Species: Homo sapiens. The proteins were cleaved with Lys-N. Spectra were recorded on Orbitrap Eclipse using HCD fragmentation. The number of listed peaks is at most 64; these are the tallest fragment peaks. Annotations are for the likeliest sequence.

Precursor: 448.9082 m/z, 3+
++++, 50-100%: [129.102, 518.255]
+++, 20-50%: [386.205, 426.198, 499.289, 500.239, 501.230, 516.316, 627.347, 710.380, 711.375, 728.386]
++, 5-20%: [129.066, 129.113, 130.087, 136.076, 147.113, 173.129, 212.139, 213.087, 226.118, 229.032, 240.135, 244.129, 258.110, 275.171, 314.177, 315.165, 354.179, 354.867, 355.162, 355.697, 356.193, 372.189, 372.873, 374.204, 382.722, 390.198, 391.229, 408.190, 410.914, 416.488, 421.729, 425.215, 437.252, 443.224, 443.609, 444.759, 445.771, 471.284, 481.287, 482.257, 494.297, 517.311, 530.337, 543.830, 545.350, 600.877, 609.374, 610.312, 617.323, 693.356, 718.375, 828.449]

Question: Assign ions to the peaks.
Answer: 275.171 (y3 +KAG); 390.198 (y4 +D); 518.255 (y5 +Q); 617.323 (y6 +V); 718.375 (y7 +T); 386.205 (b3 +KEQ); 499.289 (b4 +L); 627.347 (b5 +Q); 314.177 (b5++); 728.386 (b6 +T); 129.066 (y2-H2O); 372.189 (y4-H2O); 501.230 (y5-NH3); 240.135 (b2-H2O); 482.257 (b4-NH3); 610.312 (b5-NH3); 710.380 (b6-H2O); 711.375 (b6-NH3); 355.697 (b6-H2O++); 244.129 (DK internal); 258.110 (EQ internal); 315.165 (DKA internal); 443.224 (QDKA internal)

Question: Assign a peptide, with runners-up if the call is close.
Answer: KEQLQTVQDKAG
How sure: almost certain

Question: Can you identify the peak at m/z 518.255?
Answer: That peak, m/z 518.255, is y5: the last 5 residues (QDKAG), charge 1+.

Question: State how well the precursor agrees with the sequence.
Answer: The calculated m/z equals 448.9088; accordingly, the error equals -1.3 ppm.

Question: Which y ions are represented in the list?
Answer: y3, y4, y5, y6 and y7.

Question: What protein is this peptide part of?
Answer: Ankyrin-2 (ANK2, Q01484), residues 1652 to 1663.